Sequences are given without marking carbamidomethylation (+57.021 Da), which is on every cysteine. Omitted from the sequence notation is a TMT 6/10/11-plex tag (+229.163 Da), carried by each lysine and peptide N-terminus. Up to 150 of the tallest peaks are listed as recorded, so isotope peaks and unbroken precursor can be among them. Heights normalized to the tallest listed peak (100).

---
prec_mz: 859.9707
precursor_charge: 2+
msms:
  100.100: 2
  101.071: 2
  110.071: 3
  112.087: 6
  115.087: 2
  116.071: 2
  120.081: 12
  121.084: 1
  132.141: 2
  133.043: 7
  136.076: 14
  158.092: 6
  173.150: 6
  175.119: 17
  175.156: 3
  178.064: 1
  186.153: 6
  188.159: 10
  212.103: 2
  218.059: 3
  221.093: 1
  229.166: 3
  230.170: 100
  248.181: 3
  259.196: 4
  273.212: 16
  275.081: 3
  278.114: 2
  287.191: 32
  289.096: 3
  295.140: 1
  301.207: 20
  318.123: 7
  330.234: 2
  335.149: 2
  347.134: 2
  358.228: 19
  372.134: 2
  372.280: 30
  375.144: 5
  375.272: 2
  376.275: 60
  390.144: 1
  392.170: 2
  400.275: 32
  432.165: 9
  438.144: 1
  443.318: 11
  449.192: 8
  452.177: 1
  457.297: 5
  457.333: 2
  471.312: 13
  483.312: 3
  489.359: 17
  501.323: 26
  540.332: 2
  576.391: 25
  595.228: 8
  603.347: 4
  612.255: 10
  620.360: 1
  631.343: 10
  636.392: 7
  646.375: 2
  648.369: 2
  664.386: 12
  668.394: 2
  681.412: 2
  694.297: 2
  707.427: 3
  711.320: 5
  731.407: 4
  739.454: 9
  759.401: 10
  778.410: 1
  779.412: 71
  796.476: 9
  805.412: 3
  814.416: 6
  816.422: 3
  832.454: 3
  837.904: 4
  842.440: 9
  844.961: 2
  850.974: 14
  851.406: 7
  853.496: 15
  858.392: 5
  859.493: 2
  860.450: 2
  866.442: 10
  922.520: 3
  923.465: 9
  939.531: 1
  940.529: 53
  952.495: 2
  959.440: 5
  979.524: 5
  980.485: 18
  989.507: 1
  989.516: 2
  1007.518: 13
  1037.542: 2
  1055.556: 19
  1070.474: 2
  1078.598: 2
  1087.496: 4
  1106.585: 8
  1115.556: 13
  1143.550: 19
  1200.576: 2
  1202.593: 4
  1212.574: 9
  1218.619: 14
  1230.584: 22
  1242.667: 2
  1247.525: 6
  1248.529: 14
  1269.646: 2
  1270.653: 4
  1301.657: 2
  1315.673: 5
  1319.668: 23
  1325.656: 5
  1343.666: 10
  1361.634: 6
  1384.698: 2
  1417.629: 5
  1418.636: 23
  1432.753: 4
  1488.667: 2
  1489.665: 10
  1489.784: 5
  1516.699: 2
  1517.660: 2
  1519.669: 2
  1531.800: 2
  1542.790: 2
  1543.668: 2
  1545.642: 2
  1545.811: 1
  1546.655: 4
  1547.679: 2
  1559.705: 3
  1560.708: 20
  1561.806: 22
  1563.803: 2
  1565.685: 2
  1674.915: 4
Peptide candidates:
1) GITYDSGGYSIK - confident
Mods: only the fixed ones
Formula: C72[13C]8H125N15[15N]2O24
Calculated mass: 1717.9292 Da
Precursor mass error: -1.4 ppm
Matched intensity: 57%
Peak annotations:
376.275  y(1)
489.359  y(2)
576.391  y(3)
739.454  y(4)
796.476  y(5)
853.496  y(6)
940.529  y(7)
1055.556  y(8)
1218.619  y(9)
1319.668  y(10)
1432.753  y(11)
287.191  b(1)
400.275  b(2)
501.323  b(3)
664.386  b(4)
779.412  b(5)
866.442  b(6)
923.465  b(7)
980.485  b(8)
1143.550  b(9)
1230.584  b(10)
1343.666  b(11)
922.520  y(7)-H2O
1037.542  y(8)-H2O
1301.657  y(10)-H2O
483.312  b(3)-H2O
646.375  b(4)-H2O
1212.574  b(10)-H2O
1325.656  b(11)-H2O
259.196  a(1)
372.280  a(2)
636.392  a(4)
952.495  a(8)
1115.556  a(9)
1202.593  a(10)
1315.673  a(11)
850.974  precursor-H2O²⁺
221.093  int. GY
278.114  int. GGY
136.076  imm Y
230.170  whole tag

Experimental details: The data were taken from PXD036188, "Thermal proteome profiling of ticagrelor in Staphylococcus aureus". Species: Staphylococcus aureus. Recorded for this sample: tmt mix: ticagrelor doses and temperatures (2D thermal proteome profiling). Proteolysis: trypsin. Acquisition was done on Q Exactive.